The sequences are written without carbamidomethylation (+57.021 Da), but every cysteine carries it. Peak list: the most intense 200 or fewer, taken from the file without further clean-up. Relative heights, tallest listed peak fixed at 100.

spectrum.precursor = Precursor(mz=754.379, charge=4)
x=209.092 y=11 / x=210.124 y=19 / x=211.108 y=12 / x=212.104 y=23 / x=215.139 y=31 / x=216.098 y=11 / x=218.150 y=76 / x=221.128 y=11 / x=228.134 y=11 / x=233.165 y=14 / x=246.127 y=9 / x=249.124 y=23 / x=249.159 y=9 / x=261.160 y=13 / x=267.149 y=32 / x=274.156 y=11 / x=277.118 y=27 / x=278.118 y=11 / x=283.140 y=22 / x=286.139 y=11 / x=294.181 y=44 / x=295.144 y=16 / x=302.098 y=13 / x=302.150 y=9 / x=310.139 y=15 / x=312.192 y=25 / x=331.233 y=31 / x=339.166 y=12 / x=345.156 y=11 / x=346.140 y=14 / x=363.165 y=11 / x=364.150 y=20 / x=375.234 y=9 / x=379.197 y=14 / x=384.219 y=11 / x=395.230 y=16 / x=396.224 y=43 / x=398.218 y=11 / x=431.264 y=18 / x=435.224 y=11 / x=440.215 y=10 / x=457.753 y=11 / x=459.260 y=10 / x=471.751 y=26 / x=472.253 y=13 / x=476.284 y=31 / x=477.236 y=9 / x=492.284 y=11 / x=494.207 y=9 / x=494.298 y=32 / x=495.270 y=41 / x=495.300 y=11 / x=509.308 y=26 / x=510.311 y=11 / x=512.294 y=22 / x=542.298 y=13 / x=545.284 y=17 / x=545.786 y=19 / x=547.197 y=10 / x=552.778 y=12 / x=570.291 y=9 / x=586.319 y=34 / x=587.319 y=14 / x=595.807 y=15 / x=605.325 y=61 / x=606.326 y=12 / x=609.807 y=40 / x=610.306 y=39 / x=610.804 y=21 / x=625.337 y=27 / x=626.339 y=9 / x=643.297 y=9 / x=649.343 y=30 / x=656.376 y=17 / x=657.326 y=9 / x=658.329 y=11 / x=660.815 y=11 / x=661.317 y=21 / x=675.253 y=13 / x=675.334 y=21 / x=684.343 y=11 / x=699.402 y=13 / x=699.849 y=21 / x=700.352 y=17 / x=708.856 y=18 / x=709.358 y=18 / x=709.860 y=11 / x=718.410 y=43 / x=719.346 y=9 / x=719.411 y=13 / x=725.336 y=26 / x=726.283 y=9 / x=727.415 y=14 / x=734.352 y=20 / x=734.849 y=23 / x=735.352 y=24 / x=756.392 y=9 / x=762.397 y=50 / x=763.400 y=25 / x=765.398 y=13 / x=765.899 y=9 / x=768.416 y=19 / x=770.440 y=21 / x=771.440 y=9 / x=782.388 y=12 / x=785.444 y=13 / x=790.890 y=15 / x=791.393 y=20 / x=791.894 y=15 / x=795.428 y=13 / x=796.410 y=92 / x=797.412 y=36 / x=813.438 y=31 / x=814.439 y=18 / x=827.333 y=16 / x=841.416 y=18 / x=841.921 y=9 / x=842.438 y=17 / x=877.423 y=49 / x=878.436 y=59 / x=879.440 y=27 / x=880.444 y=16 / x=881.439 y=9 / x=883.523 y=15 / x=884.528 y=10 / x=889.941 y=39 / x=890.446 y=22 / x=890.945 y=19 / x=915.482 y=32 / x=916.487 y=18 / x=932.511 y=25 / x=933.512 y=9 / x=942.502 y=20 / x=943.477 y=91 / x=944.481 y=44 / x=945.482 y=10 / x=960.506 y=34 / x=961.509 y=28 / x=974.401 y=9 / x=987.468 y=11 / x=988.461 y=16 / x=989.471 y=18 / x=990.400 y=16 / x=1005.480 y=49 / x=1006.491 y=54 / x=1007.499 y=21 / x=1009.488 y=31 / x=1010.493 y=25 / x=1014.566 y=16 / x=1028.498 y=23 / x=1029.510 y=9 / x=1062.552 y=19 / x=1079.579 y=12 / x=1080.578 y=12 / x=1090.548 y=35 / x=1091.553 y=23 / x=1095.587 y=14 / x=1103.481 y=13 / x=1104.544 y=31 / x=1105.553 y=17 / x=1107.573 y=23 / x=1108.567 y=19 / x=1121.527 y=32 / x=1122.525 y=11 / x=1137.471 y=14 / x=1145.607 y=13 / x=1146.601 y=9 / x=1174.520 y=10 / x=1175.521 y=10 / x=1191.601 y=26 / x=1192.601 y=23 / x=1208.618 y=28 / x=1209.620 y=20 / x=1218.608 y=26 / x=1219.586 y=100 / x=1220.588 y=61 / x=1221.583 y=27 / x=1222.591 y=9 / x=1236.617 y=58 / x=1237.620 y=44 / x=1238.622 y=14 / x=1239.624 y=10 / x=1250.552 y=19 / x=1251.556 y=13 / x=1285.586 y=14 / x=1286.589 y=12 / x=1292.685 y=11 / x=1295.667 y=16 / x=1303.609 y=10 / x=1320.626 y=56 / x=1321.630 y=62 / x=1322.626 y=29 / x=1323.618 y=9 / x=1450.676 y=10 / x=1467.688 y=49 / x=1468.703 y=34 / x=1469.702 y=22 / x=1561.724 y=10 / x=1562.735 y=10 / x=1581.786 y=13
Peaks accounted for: y2+ (218.150), y3+ (331.233), y4+ (494.298), y5+ (625.337), y6+ (762.397), y7+ (877.423), y8+ (1005.480), y9+ (1104.544), y9++ (552.778), y10+ (1219.586), y11+ (1320.626), y11++ (660.815), y12+ (1467.688), y12++ (734.352), y13++ (790.890), y14++ (841.416), y15++ (889.941), b2+ (228.134), b4+ (512.294), b7+ (813.438), b8+ (960.506), b9+ (1107.573), b10+ (1236.617), y4-H2O+ (476.284), y8-H2O+ (987.468), y8-NH3+ (988.461), y11-NH3+ (1303.609), y12-NH3+ (1450.676), y22-NH3++ (1321.630), b2-H2O+ (210.124), b2-NH3+ (211.108), b3-NH3+ (339.166), b4-NH3+ (495.270), b6-NH3+ (649.343), b7-H2O+ (795.428), b7-NH3+ (796.410), b7-H2O++ (398.218), b8-H2O+ (942.502), b8-NH3+ (943.477), b8-H2O++ (471.751), b9-NH3+ (1090.548), b9-H2O++ (545.284), b10-H2O+ (1218.608), b10-H2O++ (609.807), b11-H2O++ (658.329), b12-H2O++ (708.856), b13-H2O++ (765.398), a7+ (785.444), a8+ (932.511), a9+ (1079.579), a10+ (1208.618), internal TL (215.139), internal FT-CO (221.128), internal LF-CO (233.165), internal FT (249.124), internal LF (261.160), internal FF-CO (267.149), internal FE (277.118), internal PTL-H2O (294.181), internal FF (295.144), internal PGF (302.150), internal PTL (312.192), internal FTD-H2O (346.140), internal FTD (364.150), internal PTLF (459.260), internal LFTD (477.236), internal DHMY (547.197), internal PTLFTD (675.334), b8-H2O++ M+1 (472.253), y4+ M+1 (495.300), b9-H2O++ M+1 (545.786), b10-H2O++ M+1 (610.306), b10-H2O++ M+2 (610.804), y5+ M+1 (626.339), b12-H2O++ M+1 (709.358), b12-H2O++ M+2 (709.860), y12++ M+1 (734.849), y12++ M+2 (735.352), y6+ M+1 (763.400), b13-H2O++ M+1 (765.899), y13++ M+1 (791.393), y13++ M+2 (791.894), b7-NH3+ M+1 (797.412), b7+ M+1 (814.439), y14++ M+1 (841.921), y15++ M+1 (890.446), y15++ M+2 (890.945), a8+ M+1 (933.512), b8-NH3+ M+1 (944.481), b8-NH3+ M+2 (945.482), b8+ M+1 (961.509), y8-NH3+ M+1 (989.471), y8+ M+1 (1006.491), y8+ M+2 (1007.499), a9+ M+1 (1080.578), b9-NH3+ M+1 (1091.553), y9+ M+1 (1105.553), b9+ M+1 (1108.567), a10+ M+1 (1209.620), y10+ M+1 (1220.588), y10+ M+2 (1221.583), y10+ M+3 (1222.591), b10+ M+1 (1237.620), b10+ M+2 (1238.622), b10+ M+3 (1239.624), y12+ M+1 (1468.703), y12+ M+2 (1469.702)
Best match: QVQRPGFFFEPTLFTDVQDHMYIAK (confidence 0.99)
Mods: none; Theoretical neutral mass: 3013.4796 Da; Explained intensity: 64%; Organism: Dicentrarchus labrax; Precursor neutral mass: 3013.487 Da

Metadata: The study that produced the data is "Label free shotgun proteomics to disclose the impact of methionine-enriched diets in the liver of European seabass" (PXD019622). The specimen is from Dicentrarchus labrax. Experimental condition: material: liver; time: 85 days of feeding. For digestion, trypsin was used. These spectra were measured on Q Exactive.